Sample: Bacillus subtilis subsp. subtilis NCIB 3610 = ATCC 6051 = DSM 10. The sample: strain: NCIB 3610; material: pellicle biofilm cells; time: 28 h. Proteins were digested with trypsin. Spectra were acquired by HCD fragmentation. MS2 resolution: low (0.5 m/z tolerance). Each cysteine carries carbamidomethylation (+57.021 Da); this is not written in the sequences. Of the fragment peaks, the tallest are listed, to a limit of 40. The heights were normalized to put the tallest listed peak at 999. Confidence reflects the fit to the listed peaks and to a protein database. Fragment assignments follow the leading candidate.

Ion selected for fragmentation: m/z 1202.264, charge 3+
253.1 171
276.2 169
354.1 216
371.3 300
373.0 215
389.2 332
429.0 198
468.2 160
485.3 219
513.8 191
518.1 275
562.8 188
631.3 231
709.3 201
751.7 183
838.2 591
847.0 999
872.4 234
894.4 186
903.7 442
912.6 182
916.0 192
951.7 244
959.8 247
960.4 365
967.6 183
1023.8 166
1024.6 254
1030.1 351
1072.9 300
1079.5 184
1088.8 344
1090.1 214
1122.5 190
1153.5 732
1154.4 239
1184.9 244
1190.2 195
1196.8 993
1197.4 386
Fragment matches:
847.0 b14++
1153.5 b19++ or b29+++
838.2 b7
903.7 b15++
960.4 b16++
1030.1 b26+++
1088.8 b18++ or y9
389.2 y3
1072.9 b27+++
518.1 y4
872.4 y7
631.3 y5
485.3 b4
709.3 b6
1190.2 y20-H2O++
894.4 b15-H2O++
1079.5 b18-H2O++
967.6 b8
276.2 y2
468.2 b4-NH3
Leading candidate: KLNESHEELQMTHDLLKEEPDTDLQLELEK
Probability: 99%
Modified residues: none; Formula: C154H250N40O57S; Theoretical neutral mass: 3603.7614 Da; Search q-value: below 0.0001; From protein: Peptide chain release factor 2 (prfB, P28367); Species: Bacillus subtilis; Precursor neutral mass: 3603.770 Da